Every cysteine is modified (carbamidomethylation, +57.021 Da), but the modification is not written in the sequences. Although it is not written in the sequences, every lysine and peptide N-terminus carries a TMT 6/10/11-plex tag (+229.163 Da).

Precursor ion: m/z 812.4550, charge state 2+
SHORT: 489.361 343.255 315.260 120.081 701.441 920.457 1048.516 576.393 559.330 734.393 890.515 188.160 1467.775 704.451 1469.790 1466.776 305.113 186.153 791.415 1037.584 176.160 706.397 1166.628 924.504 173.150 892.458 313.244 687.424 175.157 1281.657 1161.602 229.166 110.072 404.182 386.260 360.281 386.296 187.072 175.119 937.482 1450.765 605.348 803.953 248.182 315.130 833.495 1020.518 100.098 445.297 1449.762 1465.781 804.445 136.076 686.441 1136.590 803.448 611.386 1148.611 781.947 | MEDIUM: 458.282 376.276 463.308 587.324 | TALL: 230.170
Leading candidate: LDEFGEQLSK
How sure: 99%
Error: +2.0 ppm | Share of listed intensity explained: 74% | Backbone bonds with an ion: 9 of 9 | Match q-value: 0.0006 | Stretches of unproven order: none
Explained peaks: whole tag 230.170, b2 458.282, y1 376.276, y2 463.308, b3 587.324, b1 343.255, a1 315.260, F immonium 120.081, b6 920.457, b7 1048.516, y3 576.393, a3 559.330, b4 734.393, y6 890.515, y4 704.451, b5 791.415, y7 1037.584, a4 706.397, y8 1166.628, a6 892.458, y4-NH3 687.424, y9 1281.657, b8 1161.602, internal GE 187.072, parent-H2O++ isotope 803.953, internal GEQ 315.130, y5 833.495, a7 1020.518, y2-H2O 445.297, y4-H2O 686.441, parent-H2O++ 803.448, y8-H2O 1148.611

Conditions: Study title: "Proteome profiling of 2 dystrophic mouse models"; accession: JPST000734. Derived from Mus musculus. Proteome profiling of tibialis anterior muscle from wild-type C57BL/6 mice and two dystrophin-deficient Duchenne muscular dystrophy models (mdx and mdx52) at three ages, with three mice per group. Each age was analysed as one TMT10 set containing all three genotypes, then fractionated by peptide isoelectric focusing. Sample conditions: strain: C57BL/6 background; material: tibialis anterior muscle; health: mixed: healthy and Duchenne muscular dystrophy models; time: 16 weeks of age; multiplexed genotypes: wild type, mdx, mdx52 (3 mice each); fraction: IEF fraction 39. The proteins underwent trypsin digestion. Note that the data were acquired on Q Exactive with HCD fragmentation.